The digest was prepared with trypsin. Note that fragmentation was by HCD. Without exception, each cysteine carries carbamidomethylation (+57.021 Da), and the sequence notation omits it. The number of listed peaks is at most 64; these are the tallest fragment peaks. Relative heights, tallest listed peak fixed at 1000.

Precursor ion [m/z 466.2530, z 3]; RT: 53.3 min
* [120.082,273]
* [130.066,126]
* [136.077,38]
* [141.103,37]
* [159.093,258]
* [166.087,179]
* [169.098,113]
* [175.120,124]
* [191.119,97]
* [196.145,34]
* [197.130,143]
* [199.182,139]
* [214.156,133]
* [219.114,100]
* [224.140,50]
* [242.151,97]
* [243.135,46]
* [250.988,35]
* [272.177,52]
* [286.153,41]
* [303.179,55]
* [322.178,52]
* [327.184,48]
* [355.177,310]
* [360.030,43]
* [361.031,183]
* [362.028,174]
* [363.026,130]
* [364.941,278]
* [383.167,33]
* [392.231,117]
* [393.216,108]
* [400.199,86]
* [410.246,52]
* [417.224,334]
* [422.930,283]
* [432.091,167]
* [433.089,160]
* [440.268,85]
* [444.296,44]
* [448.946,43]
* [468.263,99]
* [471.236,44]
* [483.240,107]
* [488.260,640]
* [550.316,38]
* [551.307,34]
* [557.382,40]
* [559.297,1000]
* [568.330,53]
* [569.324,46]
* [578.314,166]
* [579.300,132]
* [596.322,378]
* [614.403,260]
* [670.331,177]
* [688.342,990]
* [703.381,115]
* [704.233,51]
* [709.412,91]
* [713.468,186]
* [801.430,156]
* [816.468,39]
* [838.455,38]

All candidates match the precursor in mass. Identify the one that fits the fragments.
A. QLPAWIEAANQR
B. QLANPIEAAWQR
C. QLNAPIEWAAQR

QLPAWIEAANQR, labeled A. A count of matched b and y ions gives 12 for A, 3 for B and 3 for C.

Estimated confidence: near certain, 99%
Peak annotations: 175.120 (y1) | 303.179 (y2) | 417.224 (y3) | 488.260 (y4) | 559.297 (y5) | 688.342 (y6) | 801.430 (y7) | 242.151 (b2) | 410.246 (b4) | 596.322 (b5) | 709.412 (b6) | 838.455 (b7) | 286.153 (y2-17) | 400.199 (y3-17) | 471.236 (y4-17) | 670.331 (y6-18) | 224.140 (b2-18) | 322.178 (b3-17) | 392.231 (b4-18) | 393.216 (b4-17) | 578.314 (b5-18) | 579.300 (b5-17) | 214.156 (a2) | 568.330 (a5) | 141.103 (int(PA-28)) | 169.098 (int(PA)) | 243.135 (int(IE)) | 355.177 (int(PAW)) | 468.263 (int(LPAW)) | 159.093 (imm. W)